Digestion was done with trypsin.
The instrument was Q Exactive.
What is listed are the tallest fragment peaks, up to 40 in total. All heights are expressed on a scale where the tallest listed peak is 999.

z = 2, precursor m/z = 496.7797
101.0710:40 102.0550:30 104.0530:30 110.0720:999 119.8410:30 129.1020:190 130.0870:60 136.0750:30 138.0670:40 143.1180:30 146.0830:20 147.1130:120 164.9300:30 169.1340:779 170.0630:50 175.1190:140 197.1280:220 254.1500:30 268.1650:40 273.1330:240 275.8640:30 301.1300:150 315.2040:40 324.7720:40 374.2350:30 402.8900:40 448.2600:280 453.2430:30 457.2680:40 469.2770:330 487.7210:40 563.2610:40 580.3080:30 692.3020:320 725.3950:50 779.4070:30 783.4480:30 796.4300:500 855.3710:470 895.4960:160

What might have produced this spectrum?
1. PVAQQPGPAK (confidence 99%)

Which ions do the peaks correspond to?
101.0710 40 Q immonium
102.0550 30 unknown
104.0530 30 unknown
110.0720 999 unknown
119.8410 30 unknown
129.1020 190 y1-H2O
130.0870 60 y1-NH3
136.0750 30 unknown
138.0670 40 unknown
143.1180 30 unknown
146.0830 20 unknown
147.1130 120 y1
164.9300 30 unknown
169.1340 779 a2
170.0630 50 unknown
175.1190 140 unknown
197.1280 220 b2
254.1500 30 unknown
268.1650 40 b3
273.1330 240 unknown
275.8640 30 unknown
301.1300 150 unknown
315.2040 40 y3
324.7720 40 unknown
374.2350 30 unknown
402.8900 40 unknown
448.2600 280 y9^2+
453.2430 30 unknown
457.2680 40 unknown
469.2770 330 y5
487.7210 40 unknown
563.2610 40 unknown
580.3080 30 y6-NH3
692.3020 320 unknown
725.3950 50 y7
779.4070 30 y8-NH3
783.4480 30 unknown
796.4300 500 y8
855.3710 470 unknown
895.4960 160 y9